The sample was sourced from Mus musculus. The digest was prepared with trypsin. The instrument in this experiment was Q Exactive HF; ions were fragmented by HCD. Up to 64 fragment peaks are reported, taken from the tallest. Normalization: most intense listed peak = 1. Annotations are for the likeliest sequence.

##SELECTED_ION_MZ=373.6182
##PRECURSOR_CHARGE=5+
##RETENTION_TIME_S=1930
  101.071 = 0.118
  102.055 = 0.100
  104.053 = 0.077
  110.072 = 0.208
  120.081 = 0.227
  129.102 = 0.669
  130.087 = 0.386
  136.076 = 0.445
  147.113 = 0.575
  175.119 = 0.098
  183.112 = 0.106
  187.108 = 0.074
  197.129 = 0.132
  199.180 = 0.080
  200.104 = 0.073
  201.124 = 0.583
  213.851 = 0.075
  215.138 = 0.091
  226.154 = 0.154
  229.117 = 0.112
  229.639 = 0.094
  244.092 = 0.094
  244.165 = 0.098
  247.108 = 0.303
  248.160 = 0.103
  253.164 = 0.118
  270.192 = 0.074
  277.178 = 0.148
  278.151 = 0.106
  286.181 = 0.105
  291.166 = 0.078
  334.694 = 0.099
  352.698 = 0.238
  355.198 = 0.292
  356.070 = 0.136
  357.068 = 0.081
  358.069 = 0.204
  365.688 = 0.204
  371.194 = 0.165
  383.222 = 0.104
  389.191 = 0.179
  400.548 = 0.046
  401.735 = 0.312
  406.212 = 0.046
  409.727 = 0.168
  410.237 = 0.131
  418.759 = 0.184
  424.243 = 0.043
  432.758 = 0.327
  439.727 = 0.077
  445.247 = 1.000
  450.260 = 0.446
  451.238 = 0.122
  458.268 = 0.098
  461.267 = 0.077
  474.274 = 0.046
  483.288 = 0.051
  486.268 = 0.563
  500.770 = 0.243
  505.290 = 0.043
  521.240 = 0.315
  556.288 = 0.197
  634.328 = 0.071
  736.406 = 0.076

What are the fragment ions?
y1 = 147.113; y2 = 248.160; y7 2+ = 401.735; y8 2+ = 450.260; b2 = 226.154; b6 2+ = 334.694; b7 2+ = 383.222; b8 2+ = 432.758; b9 2+ = 483.288; b13 3+ = 458.268; y1-H2O = 129.102; y1-NH3 = 130.087; y4-H2O = 474.274; b8-NH3 2+ = 424.243; immonium M = 104.053

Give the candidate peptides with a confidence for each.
{"KPNATRPVTPPRGMITK": "99%"}

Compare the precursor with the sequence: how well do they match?
The error is +1.8 ppm, given a calculated m/z of 373.6175.

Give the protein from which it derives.
Serine/threonine-protein phosphatase PP1-gamma catalytic subunit (Ppp1cc, P63087), residues 303 to 319.